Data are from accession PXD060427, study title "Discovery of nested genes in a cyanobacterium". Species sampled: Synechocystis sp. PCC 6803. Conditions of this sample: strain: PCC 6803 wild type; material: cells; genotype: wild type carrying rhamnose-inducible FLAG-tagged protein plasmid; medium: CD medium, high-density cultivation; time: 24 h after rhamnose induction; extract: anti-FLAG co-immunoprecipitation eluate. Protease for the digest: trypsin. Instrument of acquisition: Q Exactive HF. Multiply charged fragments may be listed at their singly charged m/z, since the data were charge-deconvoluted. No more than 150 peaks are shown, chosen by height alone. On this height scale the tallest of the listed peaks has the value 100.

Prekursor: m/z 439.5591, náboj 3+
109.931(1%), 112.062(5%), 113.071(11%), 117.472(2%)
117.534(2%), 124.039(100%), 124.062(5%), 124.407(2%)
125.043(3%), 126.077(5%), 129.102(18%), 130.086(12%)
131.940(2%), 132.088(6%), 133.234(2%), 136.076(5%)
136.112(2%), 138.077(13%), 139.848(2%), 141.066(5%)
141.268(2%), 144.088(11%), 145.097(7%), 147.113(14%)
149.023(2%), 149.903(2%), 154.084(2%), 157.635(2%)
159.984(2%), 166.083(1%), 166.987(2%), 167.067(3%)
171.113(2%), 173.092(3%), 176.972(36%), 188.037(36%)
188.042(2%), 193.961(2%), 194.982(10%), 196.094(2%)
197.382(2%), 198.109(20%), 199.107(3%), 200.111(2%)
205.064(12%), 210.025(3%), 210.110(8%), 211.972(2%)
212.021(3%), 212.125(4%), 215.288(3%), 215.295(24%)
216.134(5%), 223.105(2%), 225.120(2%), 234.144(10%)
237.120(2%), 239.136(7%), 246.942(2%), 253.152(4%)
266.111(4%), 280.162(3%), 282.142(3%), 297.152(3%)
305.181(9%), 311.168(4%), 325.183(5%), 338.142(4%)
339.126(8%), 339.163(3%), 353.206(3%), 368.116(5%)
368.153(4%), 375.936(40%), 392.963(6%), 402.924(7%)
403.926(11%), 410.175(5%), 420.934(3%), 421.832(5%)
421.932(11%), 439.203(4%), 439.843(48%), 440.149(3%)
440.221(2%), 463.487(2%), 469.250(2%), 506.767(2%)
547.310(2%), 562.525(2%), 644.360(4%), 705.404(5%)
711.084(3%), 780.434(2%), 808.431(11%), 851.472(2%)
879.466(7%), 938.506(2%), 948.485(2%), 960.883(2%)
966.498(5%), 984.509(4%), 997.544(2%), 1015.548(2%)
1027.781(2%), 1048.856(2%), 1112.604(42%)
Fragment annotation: 129.102 (y1-H2O) | 130.086 (y1-NH3) | 141.066 (b2-CH4SO) | 144.088 (y3-H2O++) | 147.113 (y1) | 205.064 (b2) | 216.134 (y2-H2O) | 234.144 (y2) | 305.181 (y3) | 339.163 (b4-CH4SO) | 547.310 (y5) | 644.360 (y6) | 948.485 (b9-CH4SO) | 997.544 (y9-H2O) | 1015.548 (y9) | 1112.604 (y10)
Peptide call: GM(ox)PTNRPIEASK (prob. 99%)
Mods: oxidation on M2 | Theoretical neutral mass: 1315.6554 Da | Intensity explained: 20% | Protein's organism: Synechocystis sp.